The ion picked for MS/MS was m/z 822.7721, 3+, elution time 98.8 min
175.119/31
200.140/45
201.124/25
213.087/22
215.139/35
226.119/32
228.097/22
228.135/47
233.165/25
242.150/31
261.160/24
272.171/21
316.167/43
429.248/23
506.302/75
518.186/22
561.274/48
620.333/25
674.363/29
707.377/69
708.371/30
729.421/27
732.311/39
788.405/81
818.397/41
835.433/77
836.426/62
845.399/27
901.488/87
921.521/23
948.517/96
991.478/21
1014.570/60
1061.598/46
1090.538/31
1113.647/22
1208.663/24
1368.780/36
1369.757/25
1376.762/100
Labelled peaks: y4 at 506.302, y5 +N at 620.333, y6 +S at 707.377, y7 +Q at 835.433, y8 +L at 948.517, y9 +L at 1061.598, y10 +F at 1208.663, y12 +PA at 1376.762, b8 at 991.478, b9 +V at 1090.538, y7-17 at 818.397, y13-18(2+) at 729.421, b4-18 at 518.186, b6-18 at 732.311, b7-18 at 845.399, int QV-28 at 200.140, int LT at 215.139, int QV at 228.135, int FL-28 at 233.165, int LQ at 242.150, int FL at 261.160, int PAF at 316.167, int PAFL at 429.248
First choice: ENEYLTLQVPAFLLQSNPYVK
Certainty: fairly high
Modified residues: none
Precursor error: +4.2 ppm
Protein match: Integrator complex subunit 8 (INTS8, Q75QN2)
Location: 672-692
Organism: Homo sapiens
Precursor neutral mass: 2465.294 Da
Residues whose order the peaks leave open: E1-Q8, P10-A11, P18-K21

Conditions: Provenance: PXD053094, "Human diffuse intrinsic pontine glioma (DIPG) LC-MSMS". The analysed material came from Homo sapiens. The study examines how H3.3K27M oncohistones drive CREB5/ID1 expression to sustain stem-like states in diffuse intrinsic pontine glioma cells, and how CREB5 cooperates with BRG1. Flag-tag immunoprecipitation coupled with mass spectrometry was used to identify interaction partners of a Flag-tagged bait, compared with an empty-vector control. The sample: material: anti-Flag immunoprecipitate from whole-cell lysate; extract: Flag affinity pull-down, SDS-PAGE gel bands. The enzyme used for digestion was trypsin. Precursors were fragmented using HCD; instrument: Q Exactive HF.